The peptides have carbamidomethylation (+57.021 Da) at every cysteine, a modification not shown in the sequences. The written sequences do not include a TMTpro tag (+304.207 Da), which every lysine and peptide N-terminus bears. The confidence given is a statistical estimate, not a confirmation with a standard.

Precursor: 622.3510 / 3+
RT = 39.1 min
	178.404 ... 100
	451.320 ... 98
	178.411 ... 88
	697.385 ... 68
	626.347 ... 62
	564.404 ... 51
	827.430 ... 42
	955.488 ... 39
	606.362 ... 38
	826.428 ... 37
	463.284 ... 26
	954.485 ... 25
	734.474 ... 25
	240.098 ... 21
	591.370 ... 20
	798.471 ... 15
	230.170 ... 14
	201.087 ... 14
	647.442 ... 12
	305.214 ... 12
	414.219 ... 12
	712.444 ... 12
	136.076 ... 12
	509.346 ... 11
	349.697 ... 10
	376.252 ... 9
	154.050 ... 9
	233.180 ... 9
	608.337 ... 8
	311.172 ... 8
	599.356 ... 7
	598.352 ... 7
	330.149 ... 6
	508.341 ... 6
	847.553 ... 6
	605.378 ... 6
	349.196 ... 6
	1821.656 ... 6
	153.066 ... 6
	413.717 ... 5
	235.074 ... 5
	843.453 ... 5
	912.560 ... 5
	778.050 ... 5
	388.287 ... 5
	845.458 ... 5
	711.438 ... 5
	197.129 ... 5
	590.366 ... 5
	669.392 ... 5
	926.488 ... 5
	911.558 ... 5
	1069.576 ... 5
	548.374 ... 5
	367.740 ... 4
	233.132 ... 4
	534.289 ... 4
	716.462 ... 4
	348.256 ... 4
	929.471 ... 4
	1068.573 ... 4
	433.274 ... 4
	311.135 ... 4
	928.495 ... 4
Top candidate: ASYAEQLSM(+15.99)LK
Reliability: 99%
Mods: oxidation on M9
Precursor error: +2.7 ppm
Matched intensity: 48%
Bond coverage: 10 of 10
Protein match: Nuclear mitotic apparatus protein 1 (NUMA1, Q14980)
Protein positions: 1431-1441
Order taken from the database: none
Fragment assignments: 451.320 is y1, 564.404 is y2, 711.438 is y3, 798.471 is y4, 911.558 is y5, 376.252 is b1, 463.284 is b2, 626.347 is b3, 697.385 is b4, 826.428 is b5, 954.485 is b6, 647.442 is y3-CH4SO, 734.474 is y4-CH4SO, 847.553 is y5-CH4SO, 608.337 is b3-H2O, 348.256 is a1, 598.352 is a3, 669.392 is a4, 926.488 is a6, 201.087 is int. AE, 235.074 is int. SM(+15.99), 136.076 is immonium Y, 305.214 is cleaved tag, 912.560 is y5 isotope

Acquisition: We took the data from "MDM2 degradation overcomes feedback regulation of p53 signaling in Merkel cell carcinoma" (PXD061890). Biological source: Homo sapiens. enzyme=trypsin. The measurements used Orbitrap Fusion Lumos as the mass spectrometer and HCD for fragmentation.